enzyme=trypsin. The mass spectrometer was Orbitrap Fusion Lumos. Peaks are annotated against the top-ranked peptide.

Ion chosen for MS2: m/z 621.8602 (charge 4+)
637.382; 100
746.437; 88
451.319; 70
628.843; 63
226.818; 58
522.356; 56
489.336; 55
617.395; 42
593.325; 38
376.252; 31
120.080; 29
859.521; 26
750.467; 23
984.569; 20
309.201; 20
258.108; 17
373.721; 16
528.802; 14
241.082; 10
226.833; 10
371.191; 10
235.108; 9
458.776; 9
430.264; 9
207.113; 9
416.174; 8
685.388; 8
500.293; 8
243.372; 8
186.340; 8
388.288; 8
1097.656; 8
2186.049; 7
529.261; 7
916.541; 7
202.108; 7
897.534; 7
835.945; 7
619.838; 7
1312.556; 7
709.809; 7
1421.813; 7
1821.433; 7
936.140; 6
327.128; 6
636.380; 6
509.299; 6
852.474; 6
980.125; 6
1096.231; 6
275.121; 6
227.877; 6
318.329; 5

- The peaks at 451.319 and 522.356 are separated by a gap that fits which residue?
  Observed difference: 71.037. Matching residue: alanine (A). Residue mass: 71.037.

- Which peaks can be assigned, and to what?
  y1 451.319; y2 522.356; y3 637.382; y4 750.467; y5 897.534; y6 984.569; y7 1097.656; b1 376.252; b2 489.336; b3 617.395; b4 746.437; b5 859.521; b6 916.541; SF-CO internal 207.113; SF internal 235.108; QE internal 258.108; IQE internal 371.191; immonium F 120.080

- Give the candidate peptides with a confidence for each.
  (tmtpro)-AIQELGTGEALISFLDAK(tmtpro)
Conf.: 99%
Competing matches: nothing close